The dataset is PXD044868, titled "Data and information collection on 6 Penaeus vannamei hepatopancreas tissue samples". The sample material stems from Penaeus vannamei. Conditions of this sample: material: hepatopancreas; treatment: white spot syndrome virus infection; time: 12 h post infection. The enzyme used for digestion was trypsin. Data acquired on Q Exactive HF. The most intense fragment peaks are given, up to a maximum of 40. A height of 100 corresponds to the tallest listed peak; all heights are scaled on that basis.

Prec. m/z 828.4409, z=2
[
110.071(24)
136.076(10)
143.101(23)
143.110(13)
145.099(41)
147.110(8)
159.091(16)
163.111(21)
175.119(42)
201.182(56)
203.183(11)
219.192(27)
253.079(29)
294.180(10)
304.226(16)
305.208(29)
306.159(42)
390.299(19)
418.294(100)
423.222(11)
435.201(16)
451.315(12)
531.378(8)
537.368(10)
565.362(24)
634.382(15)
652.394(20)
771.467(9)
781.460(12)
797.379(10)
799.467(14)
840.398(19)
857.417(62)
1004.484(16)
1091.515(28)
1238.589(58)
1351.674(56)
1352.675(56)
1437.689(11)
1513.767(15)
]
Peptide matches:
1. [iTRAQ8plex]-LFSFPPVEEMR 0.99
PTMs: an iTRAQ 8-plex tag on the N-terminus
Formula: C70[13C]7H118N17[15N]O20S
Theoretical neutral mass: 1654.8696 Da
Precursor mass error: -1.4 ppm
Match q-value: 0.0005
From protein: Integrin alpha 4 (C7M84_016825, A0A3R7SKY0)
Residues: 319-329
Neutral mass: 1654.867 Da
Cleavage: one end was not made by the enzyme
Explained peaks: {"y1": 175.119, "int(PPV)": 294.180, "y2": 306.159, "a1": 390.299, "b1": 418.294, "int(PPVE)": 423.222, "y3": 435.201, "a2": 537.368, "b2": 565.362, "b3-H2O": 634.382, "b3": 652.394, "a4": 771.467, "b4-H2O": 781.460, "b4": 799.467, "y7-NH3": 840.398, "y7": 857.417, "y8": 1004.484, "y9": 1091.515, "y10": 1238.589}